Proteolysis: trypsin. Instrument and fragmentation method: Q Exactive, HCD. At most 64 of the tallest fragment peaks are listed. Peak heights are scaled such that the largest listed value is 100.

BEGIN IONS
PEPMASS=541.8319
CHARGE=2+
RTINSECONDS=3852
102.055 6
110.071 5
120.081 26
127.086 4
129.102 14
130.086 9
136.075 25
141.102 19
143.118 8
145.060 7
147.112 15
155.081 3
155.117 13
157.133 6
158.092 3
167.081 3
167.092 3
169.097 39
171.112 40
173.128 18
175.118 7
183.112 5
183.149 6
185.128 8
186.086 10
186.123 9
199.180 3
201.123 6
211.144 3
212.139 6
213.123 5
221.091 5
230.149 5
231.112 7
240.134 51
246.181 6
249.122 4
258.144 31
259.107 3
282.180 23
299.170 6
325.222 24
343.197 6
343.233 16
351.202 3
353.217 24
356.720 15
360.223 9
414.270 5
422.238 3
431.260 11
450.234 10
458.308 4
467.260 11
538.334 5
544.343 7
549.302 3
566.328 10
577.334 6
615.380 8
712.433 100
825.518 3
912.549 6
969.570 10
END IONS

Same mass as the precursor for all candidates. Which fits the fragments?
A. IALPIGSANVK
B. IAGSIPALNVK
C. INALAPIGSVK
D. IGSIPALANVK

Which one? D, IGSIPALANVK.

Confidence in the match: high, 99%
Identified fragments:
147.112: y1
246.181: y2
360.223: y3
431.260: y4
544.343: y5
615.380: y6
712.433: y7
356.720: y7²⁺
825.518: y8
912.549: y9
969.570: y10
171.112: b2
258.144: b3
129.102: y1-H2O
130.086: y1-NH3
343.197: y3-NH3
240.134: b3-H2O
353.217: b4-H2O
143.118: a2
230.149: a3
141.102: int. PA-CO
145.060: int. GS
157.133: int. AL-CO
158.092: int. AN-CO
169.097: int. PA
173.128: int. SI-CO
183.112: int. SI-H2O
183.149: int. IP-CO
185.128: int. AL
186.086: int. AN
201.123: int. SI
211.144: int. IP
282.180: int. IPA
299.170: int. LAN
467.260: int. PALAN
566.328: int. PALANV